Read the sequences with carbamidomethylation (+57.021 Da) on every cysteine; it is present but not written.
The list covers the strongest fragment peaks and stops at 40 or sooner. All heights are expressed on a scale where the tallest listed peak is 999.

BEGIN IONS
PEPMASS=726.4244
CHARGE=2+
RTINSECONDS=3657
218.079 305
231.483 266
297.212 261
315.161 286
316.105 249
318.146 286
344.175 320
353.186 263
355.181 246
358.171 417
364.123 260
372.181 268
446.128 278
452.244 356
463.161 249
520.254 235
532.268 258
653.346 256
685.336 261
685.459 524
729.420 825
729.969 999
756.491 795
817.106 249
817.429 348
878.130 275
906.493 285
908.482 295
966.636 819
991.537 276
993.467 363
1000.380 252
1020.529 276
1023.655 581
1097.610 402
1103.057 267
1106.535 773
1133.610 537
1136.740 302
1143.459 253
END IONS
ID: GEELGPLAGVLIGVK (confidence 90%)
Mods: none
Formula: C66H114N16O20
Calculated mass: 1450.8395 Da
Error: -3.6 ppm
Intensity explained: 20%
Cleavages seen: 5 of 14
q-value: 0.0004
Protein: Glutamyl-tRNA(Gln) amidotransferase subunit A, chloroplastic/mitochondrial (GATA, Q9LI77)
Location: 102-116
Protein's organism: Arabidopsis thaliana
Fragment ions: 685.459: y7; 756.491: y8; 966.636: y10; 1023.655: y11; 1136.740: y12

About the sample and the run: The material is from Arabidopsis thaliana. The proteins underwent trypsin digestion. Spectrometer: maXis.